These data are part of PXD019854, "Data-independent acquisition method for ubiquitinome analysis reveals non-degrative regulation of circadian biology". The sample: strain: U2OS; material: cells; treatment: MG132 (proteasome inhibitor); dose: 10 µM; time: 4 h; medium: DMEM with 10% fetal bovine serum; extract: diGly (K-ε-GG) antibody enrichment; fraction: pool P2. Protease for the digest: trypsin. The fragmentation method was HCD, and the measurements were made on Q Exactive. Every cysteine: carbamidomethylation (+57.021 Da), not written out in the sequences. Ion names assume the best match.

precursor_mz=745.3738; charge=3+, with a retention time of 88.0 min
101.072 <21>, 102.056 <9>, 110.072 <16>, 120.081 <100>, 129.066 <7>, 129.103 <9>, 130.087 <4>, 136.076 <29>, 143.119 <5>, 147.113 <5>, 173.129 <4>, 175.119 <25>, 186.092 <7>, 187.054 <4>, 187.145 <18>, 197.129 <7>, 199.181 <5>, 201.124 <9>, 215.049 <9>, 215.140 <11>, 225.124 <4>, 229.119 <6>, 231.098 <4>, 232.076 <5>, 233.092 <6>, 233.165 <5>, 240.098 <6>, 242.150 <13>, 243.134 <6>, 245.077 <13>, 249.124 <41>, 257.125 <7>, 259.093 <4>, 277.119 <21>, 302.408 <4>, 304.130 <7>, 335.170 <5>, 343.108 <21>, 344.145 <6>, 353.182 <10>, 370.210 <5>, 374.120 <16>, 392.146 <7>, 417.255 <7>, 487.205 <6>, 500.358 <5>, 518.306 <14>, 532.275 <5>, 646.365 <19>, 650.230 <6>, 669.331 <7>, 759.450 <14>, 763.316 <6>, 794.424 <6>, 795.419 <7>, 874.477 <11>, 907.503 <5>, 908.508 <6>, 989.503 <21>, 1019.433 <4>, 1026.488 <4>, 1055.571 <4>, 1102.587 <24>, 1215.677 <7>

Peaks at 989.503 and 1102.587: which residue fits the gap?
With a residue mass of 113.084, leucine or isoleucine (L/I) matches the gap of 113.084.

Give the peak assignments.
y1 +R: 175.119
y2 +K(+114.04): 417.255
y3 +T: 518.306
y4 +Q: 646.365
y5 +I: 759.450
y6 +D: 874.477
y7 +D: 989.503
y8 +L: 1102.587
y9 +I: 1215.677
b2 +FE: 277.119
b3 +D: 392.146
b5 +EE: 650.230
b6 +L: 763.316
b8 +QQ: 1019.433
a2: 249.124
int LD-CO: 201.124
int EL-CO: 215.140
int EL-H2O: 225.124
int LD: 229.119
int EE-CO: 231.098
int LQ: 242.150
int EL: 243.134
int ED: 245.077
int QQ: 257.125
int EE: 259.093
int LDD: 344.145
int LQQ: 370.210
int EDE: 374.120
int DEEL: 487.205
Imm-Q: 101.072
Imm-E: 102.056
Imm-F: 120.081

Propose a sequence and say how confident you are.
FEDEELQQILDDIQTK(+114.04)R (near certain, 99%)

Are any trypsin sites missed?
Count: 0.

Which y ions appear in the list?
y1, y2, y3, y4, y5, y6, y7, y8 and y9.

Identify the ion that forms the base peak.
Peak at m/z 120.081, assigned Imm-F: the immonium ion of phenylalanine.